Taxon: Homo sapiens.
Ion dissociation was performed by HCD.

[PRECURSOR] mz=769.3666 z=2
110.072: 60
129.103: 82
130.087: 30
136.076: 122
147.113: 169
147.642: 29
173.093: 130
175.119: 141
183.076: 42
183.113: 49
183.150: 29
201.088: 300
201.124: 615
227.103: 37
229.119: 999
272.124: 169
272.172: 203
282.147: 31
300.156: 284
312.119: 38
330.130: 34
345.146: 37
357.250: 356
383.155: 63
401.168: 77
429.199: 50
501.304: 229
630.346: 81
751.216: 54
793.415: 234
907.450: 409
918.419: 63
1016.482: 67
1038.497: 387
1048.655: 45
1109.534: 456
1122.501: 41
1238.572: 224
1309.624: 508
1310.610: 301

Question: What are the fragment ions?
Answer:
b2 229.12
a2 201.12
y10 1109.53
y8 907.45
y9 1038.50
y3 357.25
internal-EA 201.09
b3 300.16
y7 793.42
y5 501.30
y11 1238.57
y1 147.11
internal-AEA 272.12
internal-EA-CO 173.09
imm. Y 136.08
y1-H2O 129.10
y6 630.35
internal-EAEA 401.17
b4 429.20
internal-EA-H2O 183.08
internal-EAE-H2O 312.12
internal-EAE 330.13
b3-H2O 282.15
y1-NH3 130.09

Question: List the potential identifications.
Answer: VEAEAMNYEGSPIK (99%)